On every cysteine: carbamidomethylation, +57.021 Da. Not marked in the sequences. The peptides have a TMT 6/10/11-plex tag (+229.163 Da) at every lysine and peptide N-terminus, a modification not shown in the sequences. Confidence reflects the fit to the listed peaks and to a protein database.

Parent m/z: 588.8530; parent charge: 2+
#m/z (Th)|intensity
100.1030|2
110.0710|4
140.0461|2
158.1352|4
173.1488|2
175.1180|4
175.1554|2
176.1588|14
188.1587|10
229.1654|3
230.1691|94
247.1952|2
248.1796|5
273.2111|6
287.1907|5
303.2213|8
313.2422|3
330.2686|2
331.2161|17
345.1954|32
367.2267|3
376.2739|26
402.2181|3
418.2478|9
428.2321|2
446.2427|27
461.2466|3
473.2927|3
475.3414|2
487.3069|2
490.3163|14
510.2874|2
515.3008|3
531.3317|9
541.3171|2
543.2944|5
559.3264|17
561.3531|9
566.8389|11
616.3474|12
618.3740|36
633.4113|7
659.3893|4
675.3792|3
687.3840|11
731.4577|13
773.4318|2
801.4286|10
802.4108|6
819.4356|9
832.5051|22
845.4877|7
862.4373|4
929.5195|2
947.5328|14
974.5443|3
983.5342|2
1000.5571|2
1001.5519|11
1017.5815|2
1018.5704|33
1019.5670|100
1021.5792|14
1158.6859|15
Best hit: DTIGANK
Confidence: confident
Mods: only the fixed ones | Monoisotopic mass: 1175.6916 Da | Intensity explained: 50% | Bond coverage: 6 of 6
Fragment annotation:
* 230.1691 = cleaved tag
* 618.3740 = y(4)
* 345.1954 = b(1)
* 446.2427 = b(2)
* 376.2739 = y(1)
* 832.5051 = y(6)
* 559.3264 = b(3)
* 490.3163 = y(2)
* 731.4577 = y(5)
* 616.3474 = b(4)
* 687.3840 = b(5)
* 801.4286 = b(6)
* 531.3317 = a(3)
* 418.2478 = a(2)
* 561.3531 = y(3)
* 659.3893 = a(5)
* 473.2927 = y(2)-NH3
* 773.4318 = a(6)
* 428.2321 = b(2)-H2O
* 541.3171 = b(3)-H2O

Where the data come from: The analysed material came from Nematostella vectensis. Experimental condition: material: decellularized mesoglea (extracellular matrix). Protease: trypsin. Instrument | Q Exactive.